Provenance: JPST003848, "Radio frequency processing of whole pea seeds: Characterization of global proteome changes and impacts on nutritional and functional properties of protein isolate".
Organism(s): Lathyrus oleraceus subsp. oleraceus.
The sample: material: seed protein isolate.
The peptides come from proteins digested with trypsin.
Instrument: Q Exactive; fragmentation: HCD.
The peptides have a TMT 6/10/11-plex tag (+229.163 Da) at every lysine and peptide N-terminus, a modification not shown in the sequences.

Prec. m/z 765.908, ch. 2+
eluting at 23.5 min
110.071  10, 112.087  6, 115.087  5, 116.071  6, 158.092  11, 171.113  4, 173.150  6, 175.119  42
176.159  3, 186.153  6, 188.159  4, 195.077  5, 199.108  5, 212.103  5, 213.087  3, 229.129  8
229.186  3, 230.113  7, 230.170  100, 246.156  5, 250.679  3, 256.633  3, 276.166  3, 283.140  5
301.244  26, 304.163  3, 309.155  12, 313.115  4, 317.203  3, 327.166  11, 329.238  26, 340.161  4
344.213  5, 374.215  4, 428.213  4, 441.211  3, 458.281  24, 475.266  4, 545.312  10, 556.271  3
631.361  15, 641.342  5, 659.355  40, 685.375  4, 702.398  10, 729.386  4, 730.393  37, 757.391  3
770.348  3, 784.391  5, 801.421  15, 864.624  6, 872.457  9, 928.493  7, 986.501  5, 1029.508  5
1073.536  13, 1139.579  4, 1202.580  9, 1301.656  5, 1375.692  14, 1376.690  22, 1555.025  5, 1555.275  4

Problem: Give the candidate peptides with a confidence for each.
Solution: VESNAPTQTQAR (confidence 0.99)

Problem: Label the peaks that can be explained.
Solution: y1 (175.119), y2 (246.156), y3 (374.215), y4 (475.266), y7 (801.421), y8 (872.457), y9 (986.501), y10 (1073.536), y11 (1202.580), b1 (329.238), b2 (458.281), b3 (545.312), b4 (659.355), b5 (730.393), b7 (928.493), y1-NH3 (158.092), y2-NH3 (229.129), y7-NH3 (784.391), b4-H2O (641.342), b9-H2O (1139.579), a1 (301.244), a4 (631.361), a5 (702.398), prec-NH3²⁺ (757.391), internal PT-CO (171.113), internal PT (199.108), internal TQ-H2O (212.103), internal TQ (230.113), internal NAP (283.140), internal PTQ-H2O (309.155), internal PTQ (327.166), internal PTQT (428.213), internal PTQTQ (556.271), Imm-R-NH3 (112.087), cleaved tag (230.170)

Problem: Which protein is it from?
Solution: Eukaryotic translation initiation factor isoform 4G-1 (KIW84_040287, A0A9D4X4U4, Pisum sativum), residues 114 to 125.

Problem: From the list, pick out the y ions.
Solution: y1, y2, y3, y4, y7, y8, y9, y10 and y11.

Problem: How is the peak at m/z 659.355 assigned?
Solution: The peak at m/z 659.355 is the ion b4, which here means the first 4 residues (VESN), charge 1+.